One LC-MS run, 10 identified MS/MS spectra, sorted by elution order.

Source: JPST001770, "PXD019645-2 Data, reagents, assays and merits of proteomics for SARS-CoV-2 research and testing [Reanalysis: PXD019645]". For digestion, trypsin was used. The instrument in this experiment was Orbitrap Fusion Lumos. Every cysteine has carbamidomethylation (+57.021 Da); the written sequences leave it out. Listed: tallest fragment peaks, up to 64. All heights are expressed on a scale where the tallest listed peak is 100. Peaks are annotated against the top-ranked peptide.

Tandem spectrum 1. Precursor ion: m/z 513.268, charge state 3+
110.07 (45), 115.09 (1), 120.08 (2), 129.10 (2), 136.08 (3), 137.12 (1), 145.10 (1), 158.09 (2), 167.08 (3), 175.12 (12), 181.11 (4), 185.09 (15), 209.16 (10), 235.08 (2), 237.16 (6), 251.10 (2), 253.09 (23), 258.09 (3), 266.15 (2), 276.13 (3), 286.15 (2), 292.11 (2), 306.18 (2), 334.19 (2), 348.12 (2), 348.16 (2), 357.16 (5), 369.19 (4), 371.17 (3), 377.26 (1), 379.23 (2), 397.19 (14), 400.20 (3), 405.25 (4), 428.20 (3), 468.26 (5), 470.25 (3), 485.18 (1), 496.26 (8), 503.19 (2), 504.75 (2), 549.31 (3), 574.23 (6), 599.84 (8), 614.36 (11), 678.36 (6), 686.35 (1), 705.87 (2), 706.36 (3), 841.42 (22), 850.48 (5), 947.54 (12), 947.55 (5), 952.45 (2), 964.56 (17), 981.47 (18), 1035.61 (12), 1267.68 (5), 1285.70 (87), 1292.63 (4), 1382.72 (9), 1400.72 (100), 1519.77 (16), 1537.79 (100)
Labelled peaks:
175.12,y1
614.36,y6
964.56,y9
1035.61,y10
599.84,y11^2+
1285.70,y12
1400.72,y13
253.09,b2
503.19,b4
574.23,b5
1292.63,b12
158.09,y1-17
850.48,y8-17
947.54,y9-17
1267.68,y12-18
1382.72,y13-18
235.08,b2-18
485.18,b4-18
1537.79,precursor
251.10,SY internal
266.15,APP internal
110.07,imm H
136.08,imm Y
Top hit: HDSYAPPRPGTLAR (secure, 99%)
Mods: none
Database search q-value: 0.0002

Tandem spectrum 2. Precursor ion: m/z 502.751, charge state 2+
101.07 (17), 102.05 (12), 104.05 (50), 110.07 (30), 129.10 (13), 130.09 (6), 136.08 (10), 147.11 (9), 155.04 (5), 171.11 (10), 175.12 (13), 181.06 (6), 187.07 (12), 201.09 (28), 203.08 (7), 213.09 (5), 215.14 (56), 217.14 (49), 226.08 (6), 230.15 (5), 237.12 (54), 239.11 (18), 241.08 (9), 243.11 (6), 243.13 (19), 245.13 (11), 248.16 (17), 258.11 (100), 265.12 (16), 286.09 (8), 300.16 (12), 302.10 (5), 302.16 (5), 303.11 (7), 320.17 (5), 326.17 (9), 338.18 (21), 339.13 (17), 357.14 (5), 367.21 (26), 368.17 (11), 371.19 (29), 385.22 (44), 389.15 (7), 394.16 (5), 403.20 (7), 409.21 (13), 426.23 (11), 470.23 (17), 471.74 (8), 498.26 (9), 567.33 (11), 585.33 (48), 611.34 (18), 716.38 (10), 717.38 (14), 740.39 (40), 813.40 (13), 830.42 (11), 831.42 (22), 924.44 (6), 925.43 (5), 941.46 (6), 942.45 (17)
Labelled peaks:
175.12,y1
498.26,y3
611.34,y4
740.39,y5
265.12,b2
394.16,b3
237.12,a2
102.05,imm E
110.07,imm H
136.08,imm Y
Top hit: TYEIWHR (probable, 95%)
Mods: none
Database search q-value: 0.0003

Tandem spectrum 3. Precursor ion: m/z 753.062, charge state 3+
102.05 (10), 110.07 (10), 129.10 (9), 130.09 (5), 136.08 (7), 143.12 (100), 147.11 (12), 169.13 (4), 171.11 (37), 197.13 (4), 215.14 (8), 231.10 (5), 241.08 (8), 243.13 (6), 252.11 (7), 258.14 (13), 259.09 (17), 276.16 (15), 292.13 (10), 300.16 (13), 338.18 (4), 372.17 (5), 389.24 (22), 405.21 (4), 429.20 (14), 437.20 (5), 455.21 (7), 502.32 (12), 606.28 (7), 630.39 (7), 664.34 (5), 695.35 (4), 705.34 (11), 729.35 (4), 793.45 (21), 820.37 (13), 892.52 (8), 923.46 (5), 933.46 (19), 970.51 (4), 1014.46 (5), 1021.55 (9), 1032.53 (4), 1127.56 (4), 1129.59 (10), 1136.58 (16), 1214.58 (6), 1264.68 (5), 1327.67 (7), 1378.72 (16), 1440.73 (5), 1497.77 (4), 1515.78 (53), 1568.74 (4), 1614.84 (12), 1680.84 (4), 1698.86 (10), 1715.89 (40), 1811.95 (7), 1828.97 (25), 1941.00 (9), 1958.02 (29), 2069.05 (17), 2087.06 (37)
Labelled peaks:
147.11,y1
276.16,y2
389.24,y3
502.32,y4
630.39,y5
793.45,y6
892.52,y7
1021.55,y8
1136.58,y9
1264.68,y10
1378.72,y11
1515.78,y12
1614.84,y13
1715.89,y14
1828.97,y15
1958.02,y16
2087.06,y17
171.11,b2
300.16,b3
429.20,b4
129.10,y1-18
130.09,y1-17
258.14,y2-18
1497.77,y12-18
1698.86,y14-17
1811.95,y15-17
1941.00,y16-17
970.51,y16-18^2+
2069.05,y17-18
143.12,a2
197.13,IT-18 internal
215.14,IT internal
231.10,EE-28 internal
241.08,EE-18 internal
243.13,LE internal
252.11,HN internal
259.09,EE internal
292.13,YQ internal
372.17,LEE internal
405.21,YQI internal
102.05,imm E
110.07,imm H
136.08,imm Y
Top hit: GLEEITVHNKDEVYQILEK (secure, 99%)
Mods: none
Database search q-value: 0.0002

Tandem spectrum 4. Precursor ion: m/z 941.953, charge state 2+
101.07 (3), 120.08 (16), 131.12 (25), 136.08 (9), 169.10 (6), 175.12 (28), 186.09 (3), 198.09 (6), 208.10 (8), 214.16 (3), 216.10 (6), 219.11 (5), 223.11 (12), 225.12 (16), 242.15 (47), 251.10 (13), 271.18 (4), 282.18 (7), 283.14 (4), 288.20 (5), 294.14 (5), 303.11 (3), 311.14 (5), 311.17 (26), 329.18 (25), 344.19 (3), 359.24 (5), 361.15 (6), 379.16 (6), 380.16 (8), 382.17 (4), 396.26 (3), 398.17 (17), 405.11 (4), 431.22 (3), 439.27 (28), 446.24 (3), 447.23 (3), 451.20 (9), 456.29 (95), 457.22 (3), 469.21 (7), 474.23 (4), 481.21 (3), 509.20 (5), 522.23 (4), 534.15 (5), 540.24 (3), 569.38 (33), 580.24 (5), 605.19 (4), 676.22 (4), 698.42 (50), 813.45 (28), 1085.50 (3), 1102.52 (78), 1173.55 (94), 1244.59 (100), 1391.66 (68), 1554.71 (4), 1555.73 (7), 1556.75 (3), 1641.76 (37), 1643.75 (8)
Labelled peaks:
175.12,y1
288.20,y2
359.24,y3
456.29,y4
569.38,y5
698.42,y6
813.45,y7
1102.52,y9
1173.55,y10
1244.59,y11
1391.66,y12
1554.71,y13
1641.76,y14
242.15,b2
329.18,b3
271.18,y2-17
439.27,y4-17
1085.50,y9-17
225.12,b2-17
311.17,b3-18
474.23,b4-18
214.16,a2
169.10,PA internal
198.09,QS-18 internal
216.10,QS internal
219.11,FA internal
223.11,SY-28 internal
251.10,SY internal
282.18,IPA internal
283.14,YF-28 internal
303.11,AAC internal
311.14,YF internal
361.15,QSY-18 internal
379.16,QSY internal
380.16,SYF-18 internal
382.17,YFA internal
398.17,SYF internal
405.11,CED internal
469.21,SYFA internal
534.15,CEDE internal
101.07,imm Q
120.08,imm F
136.08,imm Y
Top hit: LQSYFAACEDEIPAIR (secure, 99%)
Mods: only the fixed ones
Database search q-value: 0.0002

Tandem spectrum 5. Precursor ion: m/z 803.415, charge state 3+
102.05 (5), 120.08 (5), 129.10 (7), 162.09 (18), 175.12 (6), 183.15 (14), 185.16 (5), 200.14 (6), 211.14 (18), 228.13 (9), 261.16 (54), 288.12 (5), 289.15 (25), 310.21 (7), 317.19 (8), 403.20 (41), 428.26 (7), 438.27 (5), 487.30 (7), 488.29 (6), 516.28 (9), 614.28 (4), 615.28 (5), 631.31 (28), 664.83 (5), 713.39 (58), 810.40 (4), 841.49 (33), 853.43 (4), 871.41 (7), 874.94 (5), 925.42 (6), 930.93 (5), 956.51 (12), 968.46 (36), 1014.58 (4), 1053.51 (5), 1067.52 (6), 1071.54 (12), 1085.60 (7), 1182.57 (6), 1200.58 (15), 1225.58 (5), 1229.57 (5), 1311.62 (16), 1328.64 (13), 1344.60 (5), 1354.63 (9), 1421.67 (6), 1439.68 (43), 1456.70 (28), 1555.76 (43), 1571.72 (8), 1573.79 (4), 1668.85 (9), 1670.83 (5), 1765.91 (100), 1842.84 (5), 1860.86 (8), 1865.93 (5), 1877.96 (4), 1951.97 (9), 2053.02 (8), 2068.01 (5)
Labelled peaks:
175.12,y1
428.26,y4
841.49,y8
1865.93,y16
2068.01,y18
185.16,a2
102.05,imm E
Top hit: LVQTTYECLM[+15.9949]QAIDAVKPGVR (probable, 90%)
Mods: oxidation on M10
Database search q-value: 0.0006

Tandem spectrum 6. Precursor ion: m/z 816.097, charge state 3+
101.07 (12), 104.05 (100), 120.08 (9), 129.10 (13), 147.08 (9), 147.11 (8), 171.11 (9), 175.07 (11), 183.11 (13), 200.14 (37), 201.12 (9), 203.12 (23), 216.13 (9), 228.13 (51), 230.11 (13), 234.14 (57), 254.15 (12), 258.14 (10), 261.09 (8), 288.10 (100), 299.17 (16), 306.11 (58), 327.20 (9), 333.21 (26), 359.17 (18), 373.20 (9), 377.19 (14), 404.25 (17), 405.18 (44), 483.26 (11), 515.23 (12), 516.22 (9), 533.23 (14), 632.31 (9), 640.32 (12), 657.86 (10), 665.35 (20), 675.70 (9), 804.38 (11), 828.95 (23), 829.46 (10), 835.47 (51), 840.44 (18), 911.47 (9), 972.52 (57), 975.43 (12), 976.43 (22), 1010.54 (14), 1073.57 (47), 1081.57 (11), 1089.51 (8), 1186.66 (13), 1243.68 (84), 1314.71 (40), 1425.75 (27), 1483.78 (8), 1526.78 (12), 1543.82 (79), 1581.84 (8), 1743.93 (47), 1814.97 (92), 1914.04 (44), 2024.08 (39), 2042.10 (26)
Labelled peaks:
147.11,y1
234.14,y2
333.21,y3
404.25,y4
665.35,y6
835.47,y8
972.52,y9
1073.57,y10
1186.66,y11
1243.68,y12
1314.71,y13
657.86,y13^2+
1543.82,y15
828.95,y16^2+
1743.93,y17
1814.97,y18
1914.04,y19
2042.10,y20
175.07,b2
306.11,b3
405.18,b4
533.23,b5
632.31,b6
129.10,y1-18
216.13,y2-18
1425.75,y14-17
1526.78,y15-17
2024.08,y20-18
288.10,b3-18
515.23,b5-18
147.08,a2
377.19,a4
171.11,VA internal
183.11,SI-18 internal
200.14,VQ-28 internal
201.12,SI internal
228.13,VQ internal
230.11,TQ internal
258.14,VAS internal
299.17,QVA internal
327.20,VQV internal
359.17,MVQ internal
101.07,imm Q
104.05,imm M
120.08,imm F
Top hit: SSMVQVASITQAGLTHGINFAVSK (secure, 99%)
Mods: none
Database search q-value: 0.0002

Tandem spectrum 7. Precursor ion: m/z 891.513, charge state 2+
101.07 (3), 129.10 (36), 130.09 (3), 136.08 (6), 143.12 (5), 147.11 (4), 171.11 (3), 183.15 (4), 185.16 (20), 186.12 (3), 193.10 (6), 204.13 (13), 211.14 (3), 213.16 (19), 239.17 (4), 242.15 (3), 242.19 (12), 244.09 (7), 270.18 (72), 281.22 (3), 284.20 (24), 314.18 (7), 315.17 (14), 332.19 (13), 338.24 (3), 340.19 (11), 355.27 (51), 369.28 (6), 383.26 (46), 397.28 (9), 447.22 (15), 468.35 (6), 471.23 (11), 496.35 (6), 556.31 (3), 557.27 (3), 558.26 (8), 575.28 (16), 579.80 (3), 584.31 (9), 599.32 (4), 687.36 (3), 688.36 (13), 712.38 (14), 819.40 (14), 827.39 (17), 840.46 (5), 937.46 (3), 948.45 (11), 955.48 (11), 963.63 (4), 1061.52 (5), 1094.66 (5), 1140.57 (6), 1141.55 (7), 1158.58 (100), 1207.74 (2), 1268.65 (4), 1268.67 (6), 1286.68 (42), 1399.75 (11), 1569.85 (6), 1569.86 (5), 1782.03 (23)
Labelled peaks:
147.11,y1
204.13,y2
332.19,y3
447.22,y4
575.28,y5
688.36,y6
819.40,y7
948.45,y8
1061.52,y9
1158.58,y10
579.80,y10^2+
1286.68,y11
1399.75,y12
1569.86,y14
213.16,b2
270.18,b3
383.26,b4
496.35,b5
963.63,b9
1094.66,b10
1207.74,b11
129.10,y1-18
130.09,y1-17
186.12,y2-18
314.18,y3-18
315.17,y3-17
557.27,y5-18
558.26,y5-17
1140.57,y10-18
1141.55,y10-17
1268.67,y11-18
185.16,a2
242.19,a3
355.27,a4
468.35,a5
143.12,LG-28 internal
171.11,LG internal
183.15,PL-28 internal
211.14,PL internal
242.15,LQ internal
244.09,QD internal
284.20,LGL internal
340.19,PLE internal
397.28,LGLI internal
471.23,PLEM internal
584.31,PLEML internal
101.07,imm Q
Top hit: VLGLIKPLEMLQDQGK (secure, 99%)
Mods: none
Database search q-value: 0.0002

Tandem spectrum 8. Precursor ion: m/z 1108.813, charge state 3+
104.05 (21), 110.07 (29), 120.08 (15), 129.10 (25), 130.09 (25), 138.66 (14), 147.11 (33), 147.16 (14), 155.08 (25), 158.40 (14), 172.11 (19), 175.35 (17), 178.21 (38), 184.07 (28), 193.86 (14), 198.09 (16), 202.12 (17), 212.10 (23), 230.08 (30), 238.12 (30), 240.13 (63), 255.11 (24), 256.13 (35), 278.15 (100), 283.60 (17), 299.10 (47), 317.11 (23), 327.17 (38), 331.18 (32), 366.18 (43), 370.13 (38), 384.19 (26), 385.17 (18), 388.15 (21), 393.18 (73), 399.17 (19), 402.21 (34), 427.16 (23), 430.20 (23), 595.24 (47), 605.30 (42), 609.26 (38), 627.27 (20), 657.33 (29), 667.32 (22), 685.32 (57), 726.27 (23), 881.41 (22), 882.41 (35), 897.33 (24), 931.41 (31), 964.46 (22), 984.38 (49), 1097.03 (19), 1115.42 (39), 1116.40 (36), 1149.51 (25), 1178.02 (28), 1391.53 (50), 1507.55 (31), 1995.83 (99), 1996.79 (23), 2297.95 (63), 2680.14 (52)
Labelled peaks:
147.11,y1
278.15,y2
393.18,y3
595.24,y5
726.27,y6
897.33,y8
984.38,y9
1115.42,y10
1391.53,y12
1995.83,y18
2680.14,y26
430.20,b5
129.10,y1-18
130.09,y1-17
627.27,b8-18
882.41,b11-18
212.10,GPG internal
230.08,DGG internal
238.12,PSA-18 internal
240.13,PAA internal
256.13,PSA internal
317.11,DGGS internal
327.17,PSAA internal
366.18,LHD internal
384.19,PSAAG internal
605.30,PAALHD internal
104.05,imm M
110.07,imm H
120.08,imm F
Top hit: LDGGSAGSPSAAGPGFPAALHDFEMSGNMSDDMK (probable, 90%)
Mods: none
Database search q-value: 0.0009

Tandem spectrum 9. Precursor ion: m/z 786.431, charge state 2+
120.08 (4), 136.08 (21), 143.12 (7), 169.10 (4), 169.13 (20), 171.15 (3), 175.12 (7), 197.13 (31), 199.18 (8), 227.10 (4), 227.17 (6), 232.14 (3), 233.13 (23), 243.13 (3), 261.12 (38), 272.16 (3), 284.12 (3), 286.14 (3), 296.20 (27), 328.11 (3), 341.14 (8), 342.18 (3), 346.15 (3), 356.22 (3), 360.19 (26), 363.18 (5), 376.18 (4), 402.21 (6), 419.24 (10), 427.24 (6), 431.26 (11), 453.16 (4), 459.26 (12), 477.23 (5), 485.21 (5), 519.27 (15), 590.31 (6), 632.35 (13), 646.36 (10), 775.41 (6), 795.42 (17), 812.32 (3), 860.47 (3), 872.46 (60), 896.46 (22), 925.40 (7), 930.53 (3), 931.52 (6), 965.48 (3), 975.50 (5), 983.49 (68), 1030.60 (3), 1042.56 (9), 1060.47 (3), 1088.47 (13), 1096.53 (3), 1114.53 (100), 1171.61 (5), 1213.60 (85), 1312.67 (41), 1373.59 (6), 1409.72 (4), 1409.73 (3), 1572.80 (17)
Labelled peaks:
860.47,y8
975.50,y9
227.17,b2
356.22,b3
1213.60,b11
1312.67,b12
795.42,b7-18
199.18,a2
Top hit: ILELQDTGDLDVLK (probable, 90%)
Mods: none
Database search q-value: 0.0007

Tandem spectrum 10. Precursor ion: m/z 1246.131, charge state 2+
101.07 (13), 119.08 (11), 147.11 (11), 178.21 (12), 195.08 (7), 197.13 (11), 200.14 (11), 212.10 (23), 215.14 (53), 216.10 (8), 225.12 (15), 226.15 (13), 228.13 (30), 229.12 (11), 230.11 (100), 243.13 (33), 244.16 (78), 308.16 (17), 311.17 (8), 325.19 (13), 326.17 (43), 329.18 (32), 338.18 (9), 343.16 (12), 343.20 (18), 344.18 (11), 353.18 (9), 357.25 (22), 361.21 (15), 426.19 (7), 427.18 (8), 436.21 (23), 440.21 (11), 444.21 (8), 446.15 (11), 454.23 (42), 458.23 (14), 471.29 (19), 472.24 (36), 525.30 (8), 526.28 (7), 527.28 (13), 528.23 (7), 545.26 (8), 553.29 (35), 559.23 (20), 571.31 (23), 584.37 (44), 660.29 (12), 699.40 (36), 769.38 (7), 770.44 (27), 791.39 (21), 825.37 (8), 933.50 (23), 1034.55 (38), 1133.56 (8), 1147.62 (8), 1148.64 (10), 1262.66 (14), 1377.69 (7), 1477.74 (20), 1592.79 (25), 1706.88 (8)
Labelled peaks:
147.11,y1
244.16,y2
357.25,y3
471.29,y4
584.37,y5
699.40,y6
770.44,y7
933.50,y8
1034.55,y9
1147.62,y10
1262.66,y11
1477.74,y13
1592.79,y14
243.13,b2
344.18,b3
472.24,b4
571.31,b5
226.15,y2-18
225.12,b2-18
326.17,b3-18
454.23,b4-18
553.29,b5-18
215.14,a2
200.14,QV-28 internal
212.10,TQ-18 internal
216.10,QS internal
228.13,QV internal
229.12,LD internal
230.11,TQ internal
311.17,TQV-18 internal
325.19,NLP internal
329.18,TQV internal
343.16,NDI internal
343.20,ITQ internal
444.21,QSLD internal
446.15,DTND internal
101.07,imm Q
Top hit: EITQVQSLDTNDITYADLNLPK (secure, 99%)
Mods: none
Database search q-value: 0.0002